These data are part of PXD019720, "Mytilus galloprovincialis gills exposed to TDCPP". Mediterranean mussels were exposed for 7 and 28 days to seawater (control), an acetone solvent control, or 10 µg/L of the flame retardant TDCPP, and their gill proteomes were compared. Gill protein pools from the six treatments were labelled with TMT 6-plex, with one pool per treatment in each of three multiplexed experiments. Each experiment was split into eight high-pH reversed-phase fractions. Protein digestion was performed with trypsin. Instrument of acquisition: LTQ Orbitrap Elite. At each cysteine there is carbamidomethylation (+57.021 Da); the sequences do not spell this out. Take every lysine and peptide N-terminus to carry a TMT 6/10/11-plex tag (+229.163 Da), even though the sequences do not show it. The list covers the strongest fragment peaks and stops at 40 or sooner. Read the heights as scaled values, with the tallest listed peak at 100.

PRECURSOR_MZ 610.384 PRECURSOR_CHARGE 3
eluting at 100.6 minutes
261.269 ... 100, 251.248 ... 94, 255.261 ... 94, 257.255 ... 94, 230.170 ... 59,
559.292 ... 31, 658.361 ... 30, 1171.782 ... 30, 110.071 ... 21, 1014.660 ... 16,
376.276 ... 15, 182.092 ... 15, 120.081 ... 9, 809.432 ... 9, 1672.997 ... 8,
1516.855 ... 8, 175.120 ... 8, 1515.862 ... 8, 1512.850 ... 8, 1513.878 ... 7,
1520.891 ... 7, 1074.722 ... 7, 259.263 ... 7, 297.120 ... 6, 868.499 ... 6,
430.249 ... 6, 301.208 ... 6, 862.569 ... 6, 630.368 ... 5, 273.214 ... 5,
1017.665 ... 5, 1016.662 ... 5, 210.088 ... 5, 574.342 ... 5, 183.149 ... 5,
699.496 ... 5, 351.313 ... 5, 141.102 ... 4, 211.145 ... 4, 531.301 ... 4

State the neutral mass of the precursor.
In daltons, 1828.130, from (m/z − 1.00728) × 3.

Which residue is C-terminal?
Lysine, symbol K.

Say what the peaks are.
y1 +K = 376.276, y3 +EK = 862.569, y5 +LV = 1074.722, y6 +P = 1171.782, b1 +A = 301.208, b2 +E = 430.249, b3 +E = 559.292, b4 +V = 658.361, b6 +PL = 868.499, a1 = 273.214, a3 = 531.301, a4 = 630.368, tag ion = 230.170

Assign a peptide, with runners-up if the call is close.
AEEVPLVEKK - 99%

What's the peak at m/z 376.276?
Peak m/z 376.276 -> y1: the last residue (K), charge 1+.

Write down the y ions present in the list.
y1, y3, y5 and y6.